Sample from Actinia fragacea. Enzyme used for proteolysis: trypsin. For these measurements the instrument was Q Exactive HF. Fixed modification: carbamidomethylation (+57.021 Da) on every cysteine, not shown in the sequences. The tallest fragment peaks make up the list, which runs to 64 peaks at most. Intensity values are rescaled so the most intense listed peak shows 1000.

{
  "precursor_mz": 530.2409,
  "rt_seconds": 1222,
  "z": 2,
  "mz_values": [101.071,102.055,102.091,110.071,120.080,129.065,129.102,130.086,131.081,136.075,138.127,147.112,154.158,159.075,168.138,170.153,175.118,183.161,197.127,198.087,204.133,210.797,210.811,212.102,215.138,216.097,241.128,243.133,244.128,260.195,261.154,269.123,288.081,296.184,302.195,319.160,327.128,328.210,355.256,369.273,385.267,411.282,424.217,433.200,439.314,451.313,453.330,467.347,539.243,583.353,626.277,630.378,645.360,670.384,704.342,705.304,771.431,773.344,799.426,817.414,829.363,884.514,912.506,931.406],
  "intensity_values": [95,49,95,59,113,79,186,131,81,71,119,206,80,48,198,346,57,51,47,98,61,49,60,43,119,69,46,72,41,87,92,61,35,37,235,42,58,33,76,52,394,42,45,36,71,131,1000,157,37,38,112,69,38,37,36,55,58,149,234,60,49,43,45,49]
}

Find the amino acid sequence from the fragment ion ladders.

Converting the precursor at m/z 530.2409 (2+) to neutral mass gives 1058.467 Da.

y series, C-terminal end first, starting from the mass of water plus a proton (19.018):
y1 147.112: +128.094 = K
y2 261.154: +114.042 = N
y3 424.217: +163.063 = Y
y4 539.243: +115.026 = D
y5 626.277: +87.034 = S
y6 773.344: +147.067 = F
y8 931.406: +158.062 = a mass that would fit A + S, or G + T
Subtract the last y ion from the whole peptide (MH+): 128.07 = a mass that would fit Q, or A + G

From a start of one proton (1.007), the b ions read from the N-terminal end:
b? 129.065: +128.058 = a mass that would fit Q, or A + G
b? 216.097: +87.032 = S

Across the two ladders, b 216.097 to the complement of y 773.344: 71.04 = A

These singly charged ions give only part of the sequence: [128.058 Da]SAFSDYNK.

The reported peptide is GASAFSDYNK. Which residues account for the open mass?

- GA: calculated 128.059, observed 128.058
The whole peptide comes to 1058.467 Da, against 1058.467 measured.

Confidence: high
Annotation: {"147.112": "y1", "261.154": "y2", "424.217": "y3", "539.243": "y4", "626.277": "y5", "773.344": "y6", "931.406": "y8", "129.065": "b2", "216.097": "b3", "129.102": "y1-H2O", "130.086": "y1-NH3", "244.128": "y2-NH3", "198.087": "b3-H2O", "269.123": "b4-H2O", "101.071": "a2", "120.080": "imm(F)", "136.075": "imm(Y)"}